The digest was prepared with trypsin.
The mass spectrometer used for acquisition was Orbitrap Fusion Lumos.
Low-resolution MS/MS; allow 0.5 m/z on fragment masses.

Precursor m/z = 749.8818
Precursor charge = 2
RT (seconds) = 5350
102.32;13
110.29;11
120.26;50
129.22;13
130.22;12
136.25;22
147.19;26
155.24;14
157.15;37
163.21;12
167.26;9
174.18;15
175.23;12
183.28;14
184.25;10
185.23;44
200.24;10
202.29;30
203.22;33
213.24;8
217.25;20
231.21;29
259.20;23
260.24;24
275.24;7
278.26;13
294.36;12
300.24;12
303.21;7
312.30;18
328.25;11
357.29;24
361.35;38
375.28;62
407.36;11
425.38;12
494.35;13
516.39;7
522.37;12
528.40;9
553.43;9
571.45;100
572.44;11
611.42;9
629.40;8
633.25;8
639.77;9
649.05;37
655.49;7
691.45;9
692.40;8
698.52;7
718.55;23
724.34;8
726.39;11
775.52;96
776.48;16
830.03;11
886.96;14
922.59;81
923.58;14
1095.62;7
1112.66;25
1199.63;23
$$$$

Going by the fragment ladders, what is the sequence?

With m/z 749.8818 and charge 2+, the precursor has a neutral mass of 1497.749 Da.

Starting from water plus a proton (19.018), the y series reads from the C-terminus:
y1 147.19: +128.17 = K/Q
y2 260.24: +113.05 = L/I
y3 361.35: +101.11 = T
y5 571.45: +210.10 = a mass that would fit L/I + P
y6 718.55: +147.10 = F
y7 775.52: +56.97 = G
y8 922.59: +147.07 = F
y? 1112.66: +190.07 = a gap, left open
y? 1199.63: +86.97 = S
Remainder from the last y ion to MH+: 299.13 = a mass that would fit L/I + W

We read the b series from the N-terminus, starting from a proton (1.007):
b2 203.22: +202.21 = a mass that would fit A + M, or D + S, or T + T
b3 300.24: +97.02 = P
b? 724.34: +424.10 = a gap, left open

That gives <202.21>PS<190.07>FGF<210.10>TL(K/Q); these steps do not settle the rest. Leu and Ile weigh the same, so both are written L.

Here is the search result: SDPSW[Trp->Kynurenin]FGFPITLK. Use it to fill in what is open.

SD accounts for the 202.21 gap (calc. 202.059).
W[Trp->Kynurenin] accounts for the 190.07 gap (calc. 190.074).
PI accounts for the 210.10 gap (calc. 210.137).
The whole peptide comes to 1497.750 Da, against 1497.749 measured.

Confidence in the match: 90%
Ions assigned: 147.19 = y1; 260.24 = y2; 361.35 = y3; 571.45 = y5; 718.55 = y6; 775.52 = y7; 922.59 = y8; 1112.66 = y9; 1199.63 = y10; 649.05 = y11++; 203.22 = b2; 300.24 = b3; 724.34 = b6; 129.22 = y1-H2O; 553.43 = y5-H2O; 1095.62 = y9-NH3; 185.23 = b2-H2O; 120.26 = F immonium; 572.44 = y5 13C; 776.48 = y7 13C; 923.58 = y8 13C